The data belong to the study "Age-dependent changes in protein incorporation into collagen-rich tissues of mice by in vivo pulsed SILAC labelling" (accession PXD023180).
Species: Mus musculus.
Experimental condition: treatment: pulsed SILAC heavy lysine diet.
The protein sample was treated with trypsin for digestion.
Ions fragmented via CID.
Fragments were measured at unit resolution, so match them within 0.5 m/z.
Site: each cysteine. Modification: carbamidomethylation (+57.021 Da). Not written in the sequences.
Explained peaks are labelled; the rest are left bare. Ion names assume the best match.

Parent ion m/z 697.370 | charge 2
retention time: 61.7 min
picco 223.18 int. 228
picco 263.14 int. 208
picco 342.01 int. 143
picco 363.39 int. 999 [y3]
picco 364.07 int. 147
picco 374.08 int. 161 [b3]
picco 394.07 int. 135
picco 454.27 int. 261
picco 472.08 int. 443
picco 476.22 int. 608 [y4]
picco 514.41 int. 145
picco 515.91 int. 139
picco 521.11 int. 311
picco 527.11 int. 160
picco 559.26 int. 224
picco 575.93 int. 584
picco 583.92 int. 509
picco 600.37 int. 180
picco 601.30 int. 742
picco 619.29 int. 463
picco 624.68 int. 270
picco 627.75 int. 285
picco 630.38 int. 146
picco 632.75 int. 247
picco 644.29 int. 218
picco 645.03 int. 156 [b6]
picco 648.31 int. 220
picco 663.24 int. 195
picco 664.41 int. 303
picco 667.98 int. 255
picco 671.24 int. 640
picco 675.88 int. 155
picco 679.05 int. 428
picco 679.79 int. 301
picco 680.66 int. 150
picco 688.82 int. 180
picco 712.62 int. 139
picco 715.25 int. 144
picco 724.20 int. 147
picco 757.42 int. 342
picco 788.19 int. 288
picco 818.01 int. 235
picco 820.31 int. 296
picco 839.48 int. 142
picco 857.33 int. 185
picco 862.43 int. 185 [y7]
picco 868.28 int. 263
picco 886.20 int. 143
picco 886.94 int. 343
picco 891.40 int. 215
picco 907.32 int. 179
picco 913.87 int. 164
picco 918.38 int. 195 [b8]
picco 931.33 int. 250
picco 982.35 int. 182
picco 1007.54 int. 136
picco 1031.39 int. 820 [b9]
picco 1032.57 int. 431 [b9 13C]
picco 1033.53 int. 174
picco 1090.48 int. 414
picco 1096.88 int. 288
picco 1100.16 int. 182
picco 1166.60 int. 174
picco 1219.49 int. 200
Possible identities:
1) DEETGLCLLPLK[Label:13C(6)] - 35%
Precursor neutral mass: 1392.725 Da